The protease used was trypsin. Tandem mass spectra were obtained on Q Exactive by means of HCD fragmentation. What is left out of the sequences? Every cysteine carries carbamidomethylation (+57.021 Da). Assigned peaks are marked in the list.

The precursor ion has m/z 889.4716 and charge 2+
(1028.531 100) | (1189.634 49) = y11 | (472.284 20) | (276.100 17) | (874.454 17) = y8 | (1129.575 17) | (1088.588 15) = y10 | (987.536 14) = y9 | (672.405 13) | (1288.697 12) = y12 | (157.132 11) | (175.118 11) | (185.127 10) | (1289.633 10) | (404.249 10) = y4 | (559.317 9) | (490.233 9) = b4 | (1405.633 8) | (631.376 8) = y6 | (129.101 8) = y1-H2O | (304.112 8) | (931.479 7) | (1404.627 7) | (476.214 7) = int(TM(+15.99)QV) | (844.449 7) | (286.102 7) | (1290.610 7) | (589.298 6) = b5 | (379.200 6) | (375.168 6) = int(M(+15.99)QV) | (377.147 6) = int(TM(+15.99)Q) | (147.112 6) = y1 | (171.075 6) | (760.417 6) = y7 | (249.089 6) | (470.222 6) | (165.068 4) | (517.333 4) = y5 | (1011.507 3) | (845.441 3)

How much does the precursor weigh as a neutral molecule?
It comes to 1776.929 Da, via (m/z − 1.00728) × 2.

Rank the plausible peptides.
LTM(+15.99)QVTTLNENLGTVK, probability 99%
Likely co-fragmented peptide: ALSTDCTPSGDLSPLSR/2 at m/z 888.92, with y1 175.118, b2 185.127, y4 472.284, y5 559.317, y6 672.405, y8 844.449, y9 931.479, y10 1028.531, y11 1129.575, y13 1404.627